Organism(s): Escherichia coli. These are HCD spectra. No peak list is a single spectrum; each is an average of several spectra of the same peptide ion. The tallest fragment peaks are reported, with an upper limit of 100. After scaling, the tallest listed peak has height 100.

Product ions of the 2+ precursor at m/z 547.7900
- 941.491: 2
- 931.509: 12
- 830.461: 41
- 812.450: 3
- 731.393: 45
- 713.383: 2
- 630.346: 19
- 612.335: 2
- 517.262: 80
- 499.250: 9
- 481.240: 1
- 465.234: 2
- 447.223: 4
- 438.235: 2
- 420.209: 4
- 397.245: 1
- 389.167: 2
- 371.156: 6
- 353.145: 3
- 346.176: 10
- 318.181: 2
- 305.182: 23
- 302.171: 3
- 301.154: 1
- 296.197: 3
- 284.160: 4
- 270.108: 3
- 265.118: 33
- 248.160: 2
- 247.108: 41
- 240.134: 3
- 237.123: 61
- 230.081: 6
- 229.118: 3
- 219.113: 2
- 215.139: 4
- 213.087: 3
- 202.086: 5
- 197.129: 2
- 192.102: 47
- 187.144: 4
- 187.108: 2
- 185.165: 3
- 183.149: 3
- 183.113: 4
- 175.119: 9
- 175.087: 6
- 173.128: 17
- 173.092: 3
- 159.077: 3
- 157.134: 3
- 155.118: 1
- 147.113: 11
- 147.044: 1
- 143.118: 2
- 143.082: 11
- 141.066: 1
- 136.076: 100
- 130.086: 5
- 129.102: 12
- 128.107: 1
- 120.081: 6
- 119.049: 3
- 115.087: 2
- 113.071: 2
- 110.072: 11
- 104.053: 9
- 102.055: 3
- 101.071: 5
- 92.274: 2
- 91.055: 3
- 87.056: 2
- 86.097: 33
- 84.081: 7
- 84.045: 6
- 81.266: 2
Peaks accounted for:
147.113	y(1)+
248.160	y(2)+
305.182	y(3)+
420.209	y(4)+
517.262	y(5)+
630.346	y(6)+
731.393	y(7)+
830.461	y(8)+
931.509	y(9)+
265.118	b(2)+
465.234	b(4)+
129.102	y(1)-H2O+
130.086	y(1)-NH3+
499.250	y(5)-H2O+
612.335	y(6)-H2O+
713.383	y(7)-H2O+
812.450	y(8)-H2O+
247.108	b(2)-H2O+
346.176	b(3)-H2O+
447.223	b(4)-H2O+
237.123	a(2)+
141.066	int GT-H2O
159.077	int GT
187.144	int TL-CO
197.129	int TL-H2O
213.087	int PD
215.139	int TL
270.108	int PDG
284.160	int TVT-H2O
302.171	int TVT
371.156	int PDGT
84.081	imm(K-NH3)
86.097	imm(L/I)
136.076	imm(Y)
Ranking:
#1 YTVTLPDGTK [0.99]
PTMs: none; Molecular formula: C49H79N11O17; Monoisotopic mass: 1093.5655 Da; Explained intensity: 74%; Bond coverage: 9 of 9; Protein: Protein YdgH (ydgH, P76177); Residues: 238-247; Species: Escherichia coli; Order taken from the database: none